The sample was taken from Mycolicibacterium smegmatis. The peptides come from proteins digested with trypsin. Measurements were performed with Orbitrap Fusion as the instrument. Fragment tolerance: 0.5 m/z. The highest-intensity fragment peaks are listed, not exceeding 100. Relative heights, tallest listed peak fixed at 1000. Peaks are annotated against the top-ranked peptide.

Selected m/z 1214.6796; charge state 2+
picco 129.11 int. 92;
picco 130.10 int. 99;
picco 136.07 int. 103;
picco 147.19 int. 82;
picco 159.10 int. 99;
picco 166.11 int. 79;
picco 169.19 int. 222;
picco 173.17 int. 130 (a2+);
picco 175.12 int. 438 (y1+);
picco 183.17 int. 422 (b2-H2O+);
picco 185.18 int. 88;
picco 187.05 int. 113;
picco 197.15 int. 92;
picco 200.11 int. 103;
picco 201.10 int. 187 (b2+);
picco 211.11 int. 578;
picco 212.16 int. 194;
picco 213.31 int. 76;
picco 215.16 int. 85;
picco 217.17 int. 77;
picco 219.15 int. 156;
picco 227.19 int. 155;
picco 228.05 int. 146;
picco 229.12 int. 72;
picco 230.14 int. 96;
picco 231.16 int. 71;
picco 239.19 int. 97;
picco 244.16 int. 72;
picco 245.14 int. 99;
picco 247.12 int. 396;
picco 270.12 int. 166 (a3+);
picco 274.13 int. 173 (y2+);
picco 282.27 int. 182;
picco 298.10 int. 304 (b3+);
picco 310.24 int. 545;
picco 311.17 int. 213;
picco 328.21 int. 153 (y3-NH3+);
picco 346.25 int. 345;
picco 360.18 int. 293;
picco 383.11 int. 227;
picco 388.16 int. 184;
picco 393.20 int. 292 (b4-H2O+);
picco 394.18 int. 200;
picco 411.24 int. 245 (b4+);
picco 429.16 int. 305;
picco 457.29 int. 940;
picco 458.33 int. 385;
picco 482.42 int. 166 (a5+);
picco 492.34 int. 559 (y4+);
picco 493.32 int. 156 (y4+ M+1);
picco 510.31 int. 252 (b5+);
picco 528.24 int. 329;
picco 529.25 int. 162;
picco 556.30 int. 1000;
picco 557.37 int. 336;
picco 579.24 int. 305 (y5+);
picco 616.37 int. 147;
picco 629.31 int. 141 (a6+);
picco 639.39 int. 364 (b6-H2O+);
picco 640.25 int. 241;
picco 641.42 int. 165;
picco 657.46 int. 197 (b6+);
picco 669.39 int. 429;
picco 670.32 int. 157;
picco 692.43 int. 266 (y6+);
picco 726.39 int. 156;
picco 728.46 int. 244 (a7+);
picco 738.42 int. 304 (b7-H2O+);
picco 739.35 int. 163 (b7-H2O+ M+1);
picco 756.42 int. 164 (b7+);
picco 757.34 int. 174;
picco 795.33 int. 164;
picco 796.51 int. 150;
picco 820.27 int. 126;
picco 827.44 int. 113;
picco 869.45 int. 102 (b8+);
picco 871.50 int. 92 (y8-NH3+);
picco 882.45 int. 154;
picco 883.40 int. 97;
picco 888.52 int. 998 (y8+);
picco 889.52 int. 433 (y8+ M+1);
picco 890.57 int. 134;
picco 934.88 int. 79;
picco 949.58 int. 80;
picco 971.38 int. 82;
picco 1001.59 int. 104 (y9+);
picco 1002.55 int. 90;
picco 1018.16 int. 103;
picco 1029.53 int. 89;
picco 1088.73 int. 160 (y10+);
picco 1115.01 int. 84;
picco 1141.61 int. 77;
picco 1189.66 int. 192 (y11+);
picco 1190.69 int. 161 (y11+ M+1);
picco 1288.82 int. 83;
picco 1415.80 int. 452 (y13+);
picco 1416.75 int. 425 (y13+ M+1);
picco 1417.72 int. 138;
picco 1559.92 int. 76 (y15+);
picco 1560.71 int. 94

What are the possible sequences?
- SLPLVM[+15.9949]VIGSPETSIPVLSFAVR, probability 99%